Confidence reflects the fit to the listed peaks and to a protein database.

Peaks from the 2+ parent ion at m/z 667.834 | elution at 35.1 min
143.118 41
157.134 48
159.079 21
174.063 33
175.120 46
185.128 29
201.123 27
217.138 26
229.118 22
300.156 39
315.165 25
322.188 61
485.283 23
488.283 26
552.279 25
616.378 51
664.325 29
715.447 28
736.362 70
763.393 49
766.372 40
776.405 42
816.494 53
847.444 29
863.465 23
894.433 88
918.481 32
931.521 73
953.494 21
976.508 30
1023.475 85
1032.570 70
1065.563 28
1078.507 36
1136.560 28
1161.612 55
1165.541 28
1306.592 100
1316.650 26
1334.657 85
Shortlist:
1. [Acetyl]-METDTVKEIAR | 99%
PTMs: acetylation on the N-terminus
Chemical formula: C55H95N15O21S
Intensity explained: 29%
Source protein: TOG domain-containing protein (LOC112289069, A9RIM7)
Observed mass: 1333.653 Da
Residues the ladder does not order: E8-A10
What each peak is:
y1 175.120
y4 488.283
y5 616.378
y6 715.447
y7 816.494
y8 931.521
y9 1032.570
y10 1161.612
p 1334.657

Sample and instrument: Sample details: organism: Physcomitrella patens. The protein sample was treated with trypsin for digestion. Data acquired on Q Exactive.